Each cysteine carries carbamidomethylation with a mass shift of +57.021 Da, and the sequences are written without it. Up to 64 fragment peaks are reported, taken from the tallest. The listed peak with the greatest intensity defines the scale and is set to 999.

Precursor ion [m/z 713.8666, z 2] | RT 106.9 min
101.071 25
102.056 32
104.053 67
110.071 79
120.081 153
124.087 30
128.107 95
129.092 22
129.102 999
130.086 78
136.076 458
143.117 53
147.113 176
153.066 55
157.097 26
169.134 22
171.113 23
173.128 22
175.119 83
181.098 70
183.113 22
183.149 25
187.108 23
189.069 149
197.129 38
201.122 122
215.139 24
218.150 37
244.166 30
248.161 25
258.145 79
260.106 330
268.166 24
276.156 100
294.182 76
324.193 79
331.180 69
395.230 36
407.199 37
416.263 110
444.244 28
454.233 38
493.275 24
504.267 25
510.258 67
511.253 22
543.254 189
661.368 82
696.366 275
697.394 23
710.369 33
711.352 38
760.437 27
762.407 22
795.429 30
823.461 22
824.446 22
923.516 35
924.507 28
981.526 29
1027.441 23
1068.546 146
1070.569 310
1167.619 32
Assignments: {"y1-H2O": 129.102, "b3": 260.106, "y1": 147.113, "imm. F": 120.081, "b2": 189.069, "y10": 1068.546, "AVS internal": 258.145, "y1-NH3": 130.086, "y2": 294.182, "imm. M": 104.053, "y4": 510.258, "y6": 710.369, "y11": 1167.619, "y9": 981.526, "y8": 924.507, "y7": 823.461}
Match: MGAVSGTLTVTDFK (99%)
Modifications: none
Calculated mass: 1425.7174 Da
Backbone bonds with an ion: 10 of 13
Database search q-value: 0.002
Protein: Phosphatidylinositol-3-phosphate phosphatase MTMR1 (Mtmr1, Q9Z2C4)
Position in protein: 124-137
Taxon: Mus musculus
Termini: one end was not made by the enzyme
Order taken from the database: M1-G2, T9-V10, T11-D12

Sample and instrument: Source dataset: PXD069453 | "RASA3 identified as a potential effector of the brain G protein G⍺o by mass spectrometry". Source organism: Mus musculus. Sample details: material: whole brain lysate immunoprecipitate; treatment: anti-Gαo IP, GTPγS; dose: 100 µM nucleotide; extract: gel plug in-gel tryptic digest. Protein cleavage by trypsin. Fragmentation was carried out by HCD, with Q Exactive Plus as the instrument.